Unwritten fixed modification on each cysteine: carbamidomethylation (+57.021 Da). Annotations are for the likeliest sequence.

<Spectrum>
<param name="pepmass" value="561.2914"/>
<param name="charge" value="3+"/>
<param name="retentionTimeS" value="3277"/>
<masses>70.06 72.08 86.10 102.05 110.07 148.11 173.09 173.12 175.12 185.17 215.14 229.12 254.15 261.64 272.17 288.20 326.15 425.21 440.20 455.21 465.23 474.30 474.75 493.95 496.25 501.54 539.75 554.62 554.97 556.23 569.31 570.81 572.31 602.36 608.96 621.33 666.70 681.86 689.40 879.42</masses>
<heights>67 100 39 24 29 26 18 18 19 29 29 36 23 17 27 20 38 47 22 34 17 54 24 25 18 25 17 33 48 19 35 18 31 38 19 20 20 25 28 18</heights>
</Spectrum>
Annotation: {"imm(P)": 70.06, "imm(V)": 72.08, "imm(L/I)": 86.10, "imm(E)": 102.05, "y2": 288.20, "b3": 326.15, "y4": 474.30, "y10++": 572.31, "y5": 602.36, "y6": 689.40}
Shortlist:
1. [Carbamyl]-APNNVPVEESQSVIR: 35%

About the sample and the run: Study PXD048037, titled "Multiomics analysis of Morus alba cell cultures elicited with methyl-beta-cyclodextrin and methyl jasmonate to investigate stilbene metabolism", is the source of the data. The sample analysed here came from Morus alba. The digesting enzyme was trypsin. Tandem mass spectra were obtained on 6550 iFunnel Q-TOF LC/MS by means of CID fragmentation.